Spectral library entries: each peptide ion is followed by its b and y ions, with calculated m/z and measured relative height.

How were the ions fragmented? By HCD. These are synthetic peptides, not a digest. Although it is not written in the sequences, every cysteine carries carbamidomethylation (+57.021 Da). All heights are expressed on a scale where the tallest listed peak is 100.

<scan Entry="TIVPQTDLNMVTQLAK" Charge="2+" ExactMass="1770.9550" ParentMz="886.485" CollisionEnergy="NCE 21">
<mz>215.139 314.207 560.340 729.885 779.419 904.492 1132.603 1233.651 1458.762</mz>
<intensity>8 7 2 100 16 1 1 2 10</intensity>
<ann>"b(2)" "b(3)" "y(5)" "y(13)++" "y(14)++" "y(8)" "y(10)" "y(11)" "y(13)"</ann>
</scan>

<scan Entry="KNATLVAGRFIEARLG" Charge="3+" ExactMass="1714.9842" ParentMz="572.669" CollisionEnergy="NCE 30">
<mz>189.123 243.145 314.182 415.230 416.262 456.275 509.793 528.314 545.304 594.846 650.872 651.388 658.388 701.912 737.430 794.452 805.457</mz>
<intensity>4 5 2 1 13 2 2 2 14 15 3 19 1 27 45 100 2</intensity>
<ann>"y(2)" "b(2)" "b(3)" "b(4)" "y(4)" "b(9)++" "y(9)++" "b(5)" "y(5)" "y(11)++" "b(12)++" "y(12)++" "y(6)" "y(13)++" "y(14)++" "y(15)++" "y(7)"</ann>
</scan>

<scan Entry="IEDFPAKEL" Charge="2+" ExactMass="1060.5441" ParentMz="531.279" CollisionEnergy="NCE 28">
<mz>132.102 243.134 261.145 279.168 358.161 389.239 460.277 465.732 505.229 557.329 673.319 704.398 801.414 819.425 930.457 948.467</mz>
<intensity>9 79 2 3 50 18 6 3 5 100 2 33 7 69 19 39</intensity>
<ann>"y(1)" "b(2)" "y(2)" "y(5)++" "b(3)" "y(3)" "y(4)" "b(8)++" "b(4)" "y(5)" "b(6)" "y(6)" "b(7)" "y(7)" "b(8)" "y(8)"</ann>
</scan>

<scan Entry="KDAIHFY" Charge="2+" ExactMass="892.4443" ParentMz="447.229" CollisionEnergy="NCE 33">
<mz>182.081 244.129 283.158 315.166 329.150 356.692 428.250 466.208 565.309 579.293 650.330 765.357</mz>
<intensity>55 18 30 5 45 6 26 56 100 6 14 37</intensity>
<ann>"y(1)" "b(2)" "b(5)++" "b(3)" "y(2)" "b(6)++" "b(4)" "y(3)" "b(5)" "y(4)" "y(5)" "y(6)"</ann>
</scan>

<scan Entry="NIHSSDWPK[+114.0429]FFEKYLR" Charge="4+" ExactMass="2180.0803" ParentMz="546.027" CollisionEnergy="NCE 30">
<mz>175.119 228.134 288.203 290.184 365.193 420.685 428.240 447.915 451.266 452.225 501.774 509.942 539.257 579.361 606.305 622.843 651.992 654.284 671.369 689.686 708.404 764.409 840.363 855.472 908.954 1002.541</mz>
<intensity>4 2 2 1 6 2 1 34 7 3 7 5 2 9 2 15 8 32 100 2 3 3 6 5 2 7</intensity>
<ann>"y(1)" "b(2)" "y(2)" "y(4)++" "b(3)" "b(7)++" "y(6)++" "y(9)+++" "y(3)" "b(4)" "y(7)++" "y(10)+++" "b(5)" "y(4)" "y(13)+++" "y(8)++" "y(14)+++" "b(6)" "y(9)++" "y(15)+++" "y(5)" "y(10)++" "b(7)" "y(6)" "y(13)++" "y(7)"</ann>
</scan>

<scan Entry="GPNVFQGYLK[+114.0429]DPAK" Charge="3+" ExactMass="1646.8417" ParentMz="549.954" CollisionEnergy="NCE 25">
<mz>147.113 155.081 218.150 269.124 315.203 336.687 368.193 393.229 430.230 474.761 503.272 515.261 567.301 609.817 640.835 643.320 667.330 672.367 690.370 700.341 747.391 785.452 863.405 948.515 976.489 1005.536 1280.663</mz>
<intensity>17 22 9 16 100 12 37 23 45 17 16 17 12 5 79 15 21 98 31 43 57 78 31 16 11 63 9</intensity>
<ann>"y(1)" "b(2)" "y(2)" "b(3)" "y(3)" "y(5)++" "b(4)" "y(6)++" "y(4)" "y(7)++" "y(8)++" "b(5)" "y(9)++" "b(10)++" "y(10)++" "b(6)" "b(11)++" "y(5)" "y(11)++" "b(7)" "y(12)++" "y(6)" "b(8)" "y(7)" "b(9)" "y(8)" "y(10)"</ann>
</scan>

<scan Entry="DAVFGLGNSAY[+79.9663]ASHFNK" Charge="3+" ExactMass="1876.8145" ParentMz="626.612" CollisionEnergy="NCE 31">
<mz>147.113 187.071 261.156 286.140 408.224 433.208 490.230 509.213 545.283 552.729 609.751 632.315 638.261 694.803 703.352 723.314 796.848 846.383 946.382 1017.419 1104.451 1218.494 1275.515</mz>
<intensity>12 100 23 55 21 4 3 8 13 19 13 17 46 24 22 52 60 2 40 30 34 9 18</intensity>
<ann>"y(1)" "b(2)" "y(2)" "b(3)" "y(3)" "b(4)" "b(5)" "y(8)++" "y(4)" "y(9)++" "y(10)++" "y(5)" "y(11)++" "y(12)++" "y(6)" "y(13)++" "y(14)++" "y(15)++" "y(7)" "y(8)" "y(9)" "y(10)" "y(11)"</ann>
</scan>

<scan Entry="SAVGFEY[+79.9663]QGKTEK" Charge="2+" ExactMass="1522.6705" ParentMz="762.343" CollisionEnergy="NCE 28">
<mz>147.113 159.076 258.145 276.155 315.166 377.203 462.235 531.729 562.320 605.263 624.768 633.774 683.308 690.378 933.408 1062.450 1209.519 1248.530 1266.540 1365.609 1377.572</mz>
<intensity>13 26 21 4 6 15 4 6 16 31 11 93 100 11 39 45 21 11 83 6 5</intensity>
<ann>"y(1)" "b(2)" "b(3)" "y(2)" "b(4)" "y(3)" "b(5)" "y(8)++" "y(5)" "y(9)++" "b(11)++" "y(10)++" "y(11)++" "y(6)" "y(7)" "y(8)" "y(9)" "b(11)" "y(10)" "y(11)" "b(12)"</ann>
</scan>

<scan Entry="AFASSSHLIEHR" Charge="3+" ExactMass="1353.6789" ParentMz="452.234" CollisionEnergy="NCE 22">
<mz>219.113 290.150 312.178 441.220 446.243 489.759 533.275 554.305 568.794 642.328 667.389</mz>
<intensity>15 2 2 1 2 4 21 2 100 8 1</intensity>
<ann>"b(2)" "b(3)" "y(2)" "y(3)" "y(7)++" "y(8)++" "y(9)++" "y(4)" "y(10)++" "y(11)++" "y(5)"</ann>
</scan>

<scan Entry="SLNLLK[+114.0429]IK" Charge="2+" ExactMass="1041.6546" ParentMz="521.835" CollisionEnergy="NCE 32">
<mz>147.113 201.123 260.197 315.166 364.755 421.777 428.250 478.319 502.335 541.334 615.419 728.503 783.472 842.546</mz>
<intensity>11 39 13 35 1 2 10 2 50 2 75 41 2 100</intensity>
<ann>"y(1)" "b(2)" "y(2)" "b(3)" "y(5)++" "y(6)++" "b(4)" "y(7)++" "y(3)" "b(5)" "y(4)" "y(5)" "b(6)" "y(6)"</ann>
</scan>

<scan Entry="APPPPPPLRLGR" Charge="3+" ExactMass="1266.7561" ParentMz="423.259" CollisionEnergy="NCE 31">
<mz>169.097 175.119 266.150 345.224 356.235 404.761 453.288 501.814 550.340 711.462 808.515 905.568 1002.621</mz>
<intensity>24 5 3 1 3 28 81 100 58 4 11 19 3</intensity>
<ann>"b(2)" "y(1)" "b(3)" "y(3)" "y(6)++" "y(7)++" "y(8)++" "y(9)++" "y(10)++" "y(6)" "y(7)" "y(8)" "y(9)"</ann>
</scan>

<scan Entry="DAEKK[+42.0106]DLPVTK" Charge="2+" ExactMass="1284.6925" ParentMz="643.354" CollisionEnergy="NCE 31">
<mz>147.113 187.071 248.160 316.114 347.229 421.716 444.209 444.282 470.243 485.800 550.322 557.366 570.301 585.840 614.314 672.393 729.341 939.478 970.593 1038.547 1099.636 1139.594</mz>
<intensity>32 27 100 13 10 7 6 84 12 53 29 52 6 40 25 39 48 5 29 30 9 9</intensity>
<ann>"y(1)" "b(2)" "y(2)" "b(3)" "y(3)" "b(7)++" "b(4)" "y(4)" "b(8)++" "y(8)++" "y(9)++" "y(5)" "b(10)++" "y(10)++" "b(5)" "y(6)" "b(6)" "b(8)" "y(8)" "b(9)" "y(9)" "b(10)"</ann>
</scan>

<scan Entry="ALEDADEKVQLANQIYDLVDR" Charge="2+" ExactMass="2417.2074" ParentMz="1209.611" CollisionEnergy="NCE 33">
<mz>175.119 185.128 290.146 314.171 389.214 429.198 500.235 502.298 615.262 617.325 744.305 763.378 780.389 837.962 872.400 893.473 902.484 959.997 971.468 995.516 1021.531 1053.029 1099.527 1117.550 1135.574 1206.611 1212.611 1283.648 1319.695 1447.754 1546.822 1674.917 1803.960</mz>
<intensity>72 27 25 9 23 20 19 100 40 34 31 2 57 19 22 35 18 6 67 12 20 6 28 5 52 87 15 7 52 62 36 7 2</intensity>
<ann>"y(1)" "b(2)" "y(2)" "b(3)" "y(3)" "b(4)" "b(5)" "y(4)" "b(6)" "y(5)" "b(7)" "b(14)++" "y(6)" "y(14)++" "b(8)" "y(7)" "y(15)++" "y(16)++" "b(9)" "y(17)++" "y(8)" "y(18)++" "b(10)" "y(19)++" "y(9)" "y(10)" "b(11)" "b(12)" "y(11)" "y(12)" "y(13)" "y(14)" "y(15)"</ann>
</scan>

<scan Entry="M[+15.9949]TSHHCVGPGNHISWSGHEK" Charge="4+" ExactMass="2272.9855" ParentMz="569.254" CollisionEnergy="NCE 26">
<mz>147.113 385.639 435.173 444.517 463.684 482.212 511.222 557.268 597.743 601.278 666.272 674.823 675.975 703.334 709.657 709.967 743.347 752.868 830.379 832.884 943.463</mz>
<intensity>8 17 25 54 12 25 12 12 38 8 58 25 25 58 21 17 12 17 100 8 12</intensity>
<ann>"y(1)" "b(6)++" "b(7)++" "b(12)+++" "b(8)++" "b(13)+++" "b(14)+++" "y(5)" "b(11)++" "y(16)+++" "b(12)++" "y(12)++" "y(18)+++" "y(13)++" "y(19)+++" "b(19)+++" "y(6)" "y(14)++" "y(7)" "y(15)++" "y(8)"</ann>
</scan>